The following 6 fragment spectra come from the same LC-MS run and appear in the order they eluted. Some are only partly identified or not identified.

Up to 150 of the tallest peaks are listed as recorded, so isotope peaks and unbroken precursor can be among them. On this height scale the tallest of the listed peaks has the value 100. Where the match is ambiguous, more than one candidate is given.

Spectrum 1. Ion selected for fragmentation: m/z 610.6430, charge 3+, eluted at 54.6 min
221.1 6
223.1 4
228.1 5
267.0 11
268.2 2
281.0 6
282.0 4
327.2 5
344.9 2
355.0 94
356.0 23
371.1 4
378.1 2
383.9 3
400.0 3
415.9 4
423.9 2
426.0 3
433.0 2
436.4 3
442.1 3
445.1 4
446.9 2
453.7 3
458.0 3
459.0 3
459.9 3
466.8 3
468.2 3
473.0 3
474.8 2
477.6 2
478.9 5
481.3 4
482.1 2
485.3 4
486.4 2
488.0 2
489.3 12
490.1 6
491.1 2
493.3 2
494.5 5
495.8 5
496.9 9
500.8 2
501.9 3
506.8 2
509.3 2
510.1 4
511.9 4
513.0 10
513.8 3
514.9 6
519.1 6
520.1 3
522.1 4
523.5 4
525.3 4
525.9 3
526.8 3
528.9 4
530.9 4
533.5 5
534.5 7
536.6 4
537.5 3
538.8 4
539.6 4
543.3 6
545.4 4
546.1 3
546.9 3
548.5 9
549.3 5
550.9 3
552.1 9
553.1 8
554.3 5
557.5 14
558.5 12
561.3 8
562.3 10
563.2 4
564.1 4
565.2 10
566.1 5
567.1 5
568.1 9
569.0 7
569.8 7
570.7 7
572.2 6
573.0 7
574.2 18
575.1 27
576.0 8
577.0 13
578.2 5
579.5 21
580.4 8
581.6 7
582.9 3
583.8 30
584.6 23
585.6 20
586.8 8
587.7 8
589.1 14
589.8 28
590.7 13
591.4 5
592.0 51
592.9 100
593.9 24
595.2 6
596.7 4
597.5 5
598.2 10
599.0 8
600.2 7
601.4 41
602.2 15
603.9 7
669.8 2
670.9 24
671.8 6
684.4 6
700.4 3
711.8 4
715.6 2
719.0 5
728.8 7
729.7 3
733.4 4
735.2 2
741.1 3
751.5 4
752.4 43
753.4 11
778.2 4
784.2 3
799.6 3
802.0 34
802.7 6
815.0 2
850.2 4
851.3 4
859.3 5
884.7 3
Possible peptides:
#1 INVYYNEASGGKYVPR | low, 40%
#2 anything else | low, 60%
Assignments: 752.4 (y13++); 802.0 (y14++); 670.9 (y12++); 228.1 (b2)

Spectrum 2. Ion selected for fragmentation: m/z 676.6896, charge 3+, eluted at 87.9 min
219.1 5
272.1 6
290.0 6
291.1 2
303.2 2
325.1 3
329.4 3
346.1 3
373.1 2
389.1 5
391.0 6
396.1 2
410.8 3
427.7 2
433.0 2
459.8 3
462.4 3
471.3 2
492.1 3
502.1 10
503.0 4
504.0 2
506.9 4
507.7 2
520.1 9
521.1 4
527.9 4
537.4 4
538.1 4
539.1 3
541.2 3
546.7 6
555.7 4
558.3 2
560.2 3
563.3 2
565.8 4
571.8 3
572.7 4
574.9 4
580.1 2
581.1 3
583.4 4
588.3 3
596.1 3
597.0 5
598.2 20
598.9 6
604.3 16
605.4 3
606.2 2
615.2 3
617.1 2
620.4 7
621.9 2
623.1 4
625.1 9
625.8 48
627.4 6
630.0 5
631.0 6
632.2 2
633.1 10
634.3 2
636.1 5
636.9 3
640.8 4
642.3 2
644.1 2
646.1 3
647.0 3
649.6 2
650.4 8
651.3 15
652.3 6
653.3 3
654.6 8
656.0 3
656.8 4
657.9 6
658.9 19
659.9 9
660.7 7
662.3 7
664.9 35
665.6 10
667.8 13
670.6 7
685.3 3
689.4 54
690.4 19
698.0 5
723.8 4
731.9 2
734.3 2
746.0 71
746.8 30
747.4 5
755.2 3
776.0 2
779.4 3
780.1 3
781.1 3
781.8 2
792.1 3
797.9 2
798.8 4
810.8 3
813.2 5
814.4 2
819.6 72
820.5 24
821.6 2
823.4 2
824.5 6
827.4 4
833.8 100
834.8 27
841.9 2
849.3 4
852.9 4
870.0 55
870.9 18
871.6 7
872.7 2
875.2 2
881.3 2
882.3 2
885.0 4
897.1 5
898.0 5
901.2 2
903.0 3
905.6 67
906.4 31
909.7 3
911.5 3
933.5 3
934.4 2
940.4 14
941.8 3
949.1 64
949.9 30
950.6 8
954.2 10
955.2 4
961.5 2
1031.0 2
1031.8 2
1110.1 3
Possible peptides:
#1 MSATFIGNTTAIQELFKR | very high, 99%
Assignments: 819.6 (y14++); 746.0 (y13++); 905.6 (y16++); 949.1 (y17++); 870.0 (y15++); 689.4 (y12++); 604.3 (y16+++ or y10++); 651.3 (b6); 633.1 (y17+++ or b6-H2O); 520.1 (b5-H2O); 290.0 (b3); 652.3 (b6 isotope); 219.1 (b2); 521.1 (b5-H2O isotope); 933.5 (y7); 563.3 (y4); 934.4 (y7 isotope)

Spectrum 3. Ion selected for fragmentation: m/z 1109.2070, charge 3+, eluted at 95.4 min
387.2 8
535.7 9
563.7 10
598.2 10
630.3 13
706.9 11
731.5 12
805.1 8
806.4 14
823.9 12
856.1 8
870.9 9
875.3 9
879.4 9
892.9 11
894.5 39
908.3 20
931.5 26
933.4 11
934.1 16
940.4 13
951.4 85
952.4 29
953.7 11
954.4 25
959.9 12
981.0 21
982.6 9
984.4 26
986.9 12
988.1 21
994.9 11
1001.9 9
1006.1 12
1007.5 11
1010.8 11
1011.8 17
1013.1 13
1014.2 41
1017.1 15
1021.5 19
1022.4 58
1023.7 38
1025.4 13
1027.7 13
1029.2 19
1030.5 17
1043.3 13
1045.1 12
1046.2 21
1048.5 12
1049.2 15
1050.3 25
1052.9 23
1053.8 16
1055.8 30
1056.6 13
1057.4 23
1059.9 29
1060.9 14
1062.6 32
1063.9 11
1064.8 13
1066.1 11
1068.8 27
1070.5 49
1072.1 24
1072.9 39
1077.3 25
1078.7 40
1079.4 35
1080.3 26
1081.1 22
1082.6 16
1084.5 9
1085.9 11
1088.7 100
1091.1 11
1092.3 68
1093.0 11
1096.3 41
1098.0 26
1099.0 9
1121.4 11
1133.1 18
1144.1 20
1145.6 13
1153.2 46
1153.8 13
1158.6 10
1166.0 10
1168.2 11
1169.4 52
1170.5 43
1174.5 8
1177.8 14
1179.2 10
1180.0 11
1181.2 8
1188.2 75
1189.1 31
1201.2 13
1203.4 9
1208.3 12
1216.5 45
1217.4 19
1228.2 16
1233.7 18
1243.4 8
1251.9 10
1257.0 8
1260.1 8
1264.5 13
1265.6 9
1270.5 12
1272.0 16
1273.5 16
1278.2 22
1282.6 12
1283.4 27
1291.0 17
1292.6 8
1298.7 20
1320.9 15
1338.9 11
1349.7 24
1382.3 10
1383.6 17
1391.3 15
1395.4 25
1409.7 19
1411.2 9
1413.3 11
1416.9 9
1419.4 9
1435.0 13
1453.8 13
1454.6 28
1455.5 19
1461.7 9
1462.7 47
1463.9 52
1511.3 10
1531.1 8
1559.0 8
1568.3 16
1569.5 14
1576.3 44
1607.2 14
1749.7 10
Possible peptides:
#1 SKADPPQC[Carbamidomethyl]LSLAWSTDGQTLFAGYTDNIIR | high, 90%
Assignments: 951.4 (y8); 1188.2 (b22++); 1022.4 (y9); 1169.4 (y10); 1462.7 (y26++); 1216.5 (b23++); 1576.3 (b29++); 1170.5 (y10 isotope); 1078.7 (b20++); 894.5 (y7); 952.4 (y8 isotope); 1454.6 (b13); 1455.5 (b13 isotope); 1383.6 (y12); 630.3 (y5); 1282.6 (y11); 1121.4 (y20++); 892.9 (y16++); 879.4 (b16++); 1084.5 (b10); 856.1 (a8)

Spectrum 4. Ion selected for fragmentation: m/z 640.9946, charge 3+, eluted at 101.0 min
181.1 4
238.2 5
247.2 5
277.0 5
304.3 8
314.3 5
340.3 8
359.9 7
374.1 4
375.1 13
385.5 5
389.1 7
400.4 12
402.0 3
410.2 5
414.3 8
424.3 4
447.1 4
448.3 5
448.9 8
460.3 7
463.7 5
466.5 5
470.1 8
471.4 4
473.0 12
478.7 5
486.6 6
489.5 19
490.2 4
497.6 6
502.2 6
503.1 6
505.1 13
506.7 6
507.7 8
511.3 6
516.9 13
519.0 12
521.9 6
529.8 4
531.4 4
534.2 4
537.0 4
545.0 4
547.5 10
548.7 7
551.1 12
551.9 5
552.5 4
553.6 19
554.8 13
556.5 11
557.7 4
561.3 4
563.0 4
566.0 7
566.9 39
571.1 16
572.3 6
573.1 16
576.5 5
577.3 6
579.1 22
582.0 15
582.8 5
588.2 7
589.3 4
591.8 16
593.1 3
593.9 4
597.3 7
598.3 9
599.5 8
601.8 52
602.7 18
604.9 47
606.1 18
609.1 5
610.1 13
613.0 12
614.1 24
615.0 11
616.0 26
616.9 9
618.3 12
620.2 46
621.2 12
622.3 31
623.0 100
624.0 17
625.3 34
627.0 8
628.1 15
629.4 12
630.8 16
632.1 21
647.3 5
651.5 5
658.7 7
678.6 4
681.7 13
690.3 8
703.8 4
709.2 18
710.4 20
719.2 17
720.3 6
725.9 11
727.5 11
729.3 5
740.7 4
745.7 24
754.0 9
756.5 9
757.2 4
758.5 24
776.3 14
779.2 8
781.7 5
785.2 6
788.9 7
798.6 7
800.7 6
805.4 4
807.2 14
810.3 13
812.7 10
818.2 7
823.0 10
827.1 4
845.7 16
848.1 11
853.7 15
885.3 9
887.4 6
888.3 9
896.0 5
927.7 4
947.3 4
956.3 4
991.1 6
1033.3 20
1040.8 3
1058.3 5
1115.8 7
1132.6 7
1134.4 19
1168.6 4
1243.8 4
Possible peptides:
#1 ETALNNLEAFVVDVQMK | high, 95%
Assignments: 601.8 (b11++); 620.2 (y5); 625.3 (b6-H2O); 758.5 (b14++); 709.2 (b13++); 719.2 (y6); 505.1 (y4); 519.0 (y9++); 621.2 (y5 isotope); 885.3 (b8); 756.5 (b7); 754.0 (y13++); 720.3 (y6 isotope)

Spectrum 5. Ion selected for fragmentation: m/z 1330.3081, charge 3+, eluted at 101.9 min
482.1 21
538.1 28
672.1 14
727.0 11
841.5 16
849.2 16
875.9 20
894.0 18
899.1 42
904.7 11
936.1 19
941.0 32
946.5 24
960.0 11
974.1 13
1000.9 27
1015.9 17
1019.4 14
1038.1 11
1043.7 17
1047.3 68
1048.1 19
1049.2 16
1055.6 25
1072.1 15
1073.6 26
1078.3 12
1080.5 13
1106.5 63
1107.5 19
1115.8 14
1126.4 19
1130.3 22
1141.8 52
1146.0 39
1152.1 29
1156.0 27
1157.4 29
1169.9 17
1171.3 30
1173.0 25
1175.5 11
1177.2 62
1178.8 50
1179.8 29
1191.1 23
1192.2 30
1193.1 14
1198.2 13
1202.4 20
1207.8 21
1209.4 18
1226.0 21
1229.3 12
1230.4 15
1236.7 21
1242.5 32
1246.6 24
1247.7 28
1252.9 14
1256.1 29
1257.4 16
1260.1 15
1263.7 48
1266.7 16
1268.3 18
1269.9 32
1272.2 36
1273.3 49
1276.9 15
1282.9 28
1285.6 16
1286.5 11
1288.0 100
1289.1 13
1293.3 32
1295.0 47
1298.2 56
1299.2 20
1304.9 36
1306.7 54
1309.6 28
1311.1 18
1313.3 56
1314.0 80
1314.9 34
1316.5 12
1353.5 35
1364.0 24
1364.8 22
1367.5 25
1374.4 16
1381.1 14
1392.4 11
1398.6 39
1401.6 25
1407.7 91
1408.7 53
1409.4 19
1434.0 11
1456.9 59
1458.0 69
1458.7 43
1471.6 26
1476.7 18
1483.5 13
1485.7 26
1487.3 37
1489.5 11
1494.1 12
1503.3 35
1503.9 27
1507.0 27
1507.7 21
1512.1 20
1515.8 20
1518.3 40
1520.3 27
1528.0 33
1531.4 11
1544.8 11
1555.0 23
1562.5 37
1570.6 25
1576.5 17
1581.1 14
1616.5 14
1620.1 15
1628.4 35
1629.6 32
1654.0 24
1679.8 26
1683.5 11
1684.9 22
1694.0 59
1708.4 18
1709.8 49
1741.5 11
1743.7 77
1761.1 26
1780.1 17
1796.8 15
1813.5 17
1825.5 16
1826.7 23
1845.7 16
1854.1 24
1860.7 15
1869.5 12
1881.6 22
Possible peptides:
#1 GILGYTEDQVVSTDFVGDSHSSIFDAAAGISLNDNFVK | moderate, 70%
#2 anything else | very low, 30%
Assignments: 1407.7 (y27++); 1314.0 (y25++); 1743.7 (y33++); 1047.3 (y20++); 1106.5 (y10); 1628.4 (y31++); 1256.1 (y24++); 1507.0 (y29++); 1107.5 (y10 isotope); 849.2 (b8 or y7); 1175.5 (b11)

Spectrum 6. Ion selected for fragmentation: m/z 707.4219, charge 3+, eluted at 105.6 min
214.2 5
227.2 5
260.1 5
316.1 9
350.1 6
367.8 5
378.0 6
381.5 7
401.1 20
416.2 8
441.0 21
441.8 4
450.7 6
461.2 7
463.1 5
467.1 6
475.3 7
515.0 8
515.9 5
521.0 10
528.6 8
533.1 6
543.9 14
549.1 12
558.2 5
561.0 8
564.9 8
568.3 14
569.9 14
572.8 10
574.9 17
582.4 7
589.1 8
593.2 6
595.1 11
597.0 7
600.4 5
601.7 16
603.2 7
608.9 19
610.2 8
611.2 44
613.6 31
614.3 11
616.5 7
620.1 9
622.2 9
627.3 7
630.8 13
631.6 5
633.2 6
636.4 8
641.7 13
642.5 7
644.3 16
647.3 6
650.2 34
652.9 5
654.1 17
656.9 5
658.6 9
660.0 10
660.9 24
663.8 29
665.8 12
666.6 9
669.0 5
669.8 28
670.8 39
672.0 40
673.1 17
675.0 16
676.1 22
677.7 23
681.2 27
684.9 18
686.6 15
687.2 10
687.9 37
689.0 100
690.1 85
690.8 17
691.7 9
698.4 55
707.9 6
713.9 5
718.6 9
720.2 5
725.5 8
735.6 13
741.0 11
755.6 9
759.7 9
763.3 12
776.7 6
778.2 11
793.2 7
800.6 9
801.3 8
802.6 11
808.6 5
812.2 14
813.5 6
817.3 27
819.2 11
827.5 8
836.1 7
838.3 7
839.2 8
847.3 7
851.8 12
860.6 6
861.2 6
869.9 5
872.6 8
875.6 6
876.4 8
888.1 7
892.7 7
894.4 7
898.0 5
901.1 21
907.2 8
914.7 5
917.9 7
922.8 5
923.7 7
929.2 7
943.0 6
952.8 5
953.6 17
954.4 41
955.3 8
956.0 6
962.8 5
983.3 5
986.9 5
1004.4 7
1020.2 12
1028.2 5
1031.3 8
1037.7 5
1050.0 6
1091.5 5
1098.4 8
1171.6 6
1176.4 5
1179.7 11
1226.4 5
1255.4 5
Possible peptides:
#1 VILGVLLSVPEVTPDLQSIK | very low, 25%
#2 anything else | moderate, 75%
Assignments: 954.4 (y18++); 613.6 (y11++); 660.9 (b13++); 800.6 (y7); 475.3 (y4); 260.1 (y2)

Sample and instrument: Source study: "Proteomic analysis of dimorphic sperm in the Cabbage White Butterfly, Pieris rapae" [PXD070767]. The material is from Pieris rapae rapae. The study characterizes the sperm proteome of the Cabbage White butterfly, comparing fertilizing eupyrene sperm with anucleate apyrene sperm. Sperm morphs were separated by panning from wild-caught adult males, pooled three males per biological replicate (six per morph), and analyzed label-free with technical replicates. Recorded for this sample: health: wild-caught adult male. Enzyme used for proteolysis: trypsin. Spectra were acquired by CID fragmentation; the instrument was Orbitrap Fusion Lumos. Fragments were measured at unit resolution, so match them within 0.5 m/z.